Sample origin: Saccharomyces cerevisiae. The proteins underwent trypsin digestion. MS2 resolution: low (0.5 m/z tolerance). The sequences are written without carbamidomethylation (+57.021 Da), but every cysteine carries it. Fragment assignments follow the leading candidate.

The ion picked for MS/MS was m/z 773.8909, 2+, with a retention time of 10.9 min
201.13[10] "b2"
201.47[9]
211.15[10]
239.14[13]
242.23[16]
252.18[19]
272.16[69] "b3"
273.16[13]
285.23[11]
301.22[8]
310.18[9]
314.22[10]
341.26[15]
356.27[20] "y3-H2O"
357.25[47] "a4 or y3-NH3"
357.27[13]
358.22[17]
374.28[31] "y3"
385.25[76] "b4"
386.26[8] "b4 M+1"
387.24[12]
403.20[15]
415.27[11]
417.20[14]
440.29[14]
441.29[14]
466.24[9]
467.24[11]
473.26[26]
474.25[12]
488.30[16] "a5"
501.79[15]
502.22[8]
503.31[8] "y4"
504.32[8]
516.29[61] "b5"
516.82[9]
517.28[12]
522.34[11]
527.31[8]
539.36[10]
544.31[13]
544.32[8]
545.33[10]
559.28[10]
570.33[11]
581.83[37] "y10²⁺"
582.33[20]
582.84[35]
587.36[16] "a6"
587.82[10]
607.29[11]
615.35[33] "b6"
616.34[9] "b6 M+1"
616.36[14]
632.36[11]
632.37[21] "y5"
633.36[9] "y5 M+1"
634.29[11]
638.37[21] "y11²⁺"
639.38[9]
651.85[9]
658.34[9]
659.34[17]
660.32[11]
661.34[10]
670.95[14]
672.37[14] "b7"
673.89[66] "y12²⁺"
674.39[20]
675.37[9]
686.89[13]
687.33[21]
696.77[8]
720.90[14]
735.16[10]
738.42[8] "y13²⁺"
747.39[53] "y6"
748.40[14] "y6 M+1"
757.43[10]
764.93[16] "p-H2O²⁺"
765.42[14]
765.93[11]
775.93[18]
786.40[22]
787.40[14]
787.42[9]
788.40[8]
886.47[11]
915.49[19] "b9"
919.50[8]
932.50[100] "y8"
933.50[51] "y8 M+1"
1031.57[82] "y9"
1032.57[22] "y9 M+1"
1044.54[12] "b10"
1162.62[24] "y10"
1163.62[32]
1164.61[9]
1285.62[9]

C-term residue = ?
K, lysine.

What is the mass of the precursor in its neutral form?
The value is 1545.767 Da, the product of (m/z − 1.00728) and 2.

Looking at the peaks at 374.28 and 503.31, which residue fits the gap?
The peaks are 129.03 apart, matching glutamate (E) with residue mass 129.04.

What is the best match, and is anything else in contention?
AEALMVGKDEEQVK, probability 99%

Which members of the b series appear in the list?
b2, b3, b4, b5, b6, b7, b9 and b10.

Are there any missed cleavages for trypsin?
n = 1; after K8.

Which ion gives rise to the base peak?
The signal at m/z 932.50 corresponds to y8, namely the last 8 residues (GKDEEQVK), charge 1+.